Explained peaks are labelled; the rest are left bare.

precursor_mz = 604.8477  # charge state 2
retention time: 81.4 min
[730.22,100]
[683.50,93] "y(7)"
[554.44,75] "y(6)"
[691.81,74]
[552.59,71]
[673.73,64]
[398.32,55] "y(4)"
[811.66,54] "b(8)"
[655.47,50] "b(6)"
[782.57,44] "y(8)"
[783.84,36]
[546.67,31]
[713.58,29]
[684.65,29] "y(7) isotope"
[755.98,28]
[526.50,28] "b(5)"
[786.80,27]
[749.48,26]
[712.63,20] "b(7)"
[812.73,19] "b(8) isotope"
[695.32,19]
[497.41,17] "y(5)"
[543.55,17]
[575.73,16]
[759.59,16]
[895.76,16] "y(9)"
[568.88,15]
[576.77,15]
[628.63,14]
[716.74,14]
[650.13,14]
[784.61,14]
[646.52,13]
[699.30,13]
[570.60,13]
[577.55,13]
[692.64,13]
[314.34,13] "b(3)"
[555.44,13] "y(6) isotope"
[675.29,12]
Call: ALQ(deam)LVEGVPGPK, probable, 95%
Modified residues: deamidation on Q3; Elemental formula: C55H93N13O17; Mass error: -0.3 ppm; Intensity explained: 42%; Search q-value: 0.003; Measured neutral mass: 1207.681 Da; Order not shown by the fragments: A1-Q3, P9-K12

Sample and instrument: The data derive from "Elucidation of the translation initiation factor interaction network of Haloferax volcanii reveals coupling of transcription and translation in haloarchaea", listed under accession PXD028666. Derived from Haloferax volcanii. Nickel-chelating Sepharose affinity eluates dialyzed, trypsin digested, C18 desalted; nanoLC on 50 cm C18 column, Orbitrap Velos Pro, data-dependent CID or HCD MS/MS; Proteome Discoverer SEQUEST search. Experimental condition: material: cytoplasmic extract, nickel affinity eluate; extract: His6-tag co-affinity isolation, tryptic digest. Digestion protease: trypsin. Spectra from LTQ Orbitrap Velos, fragmentation method CID. Fragment tolerance: 0.5 m/z.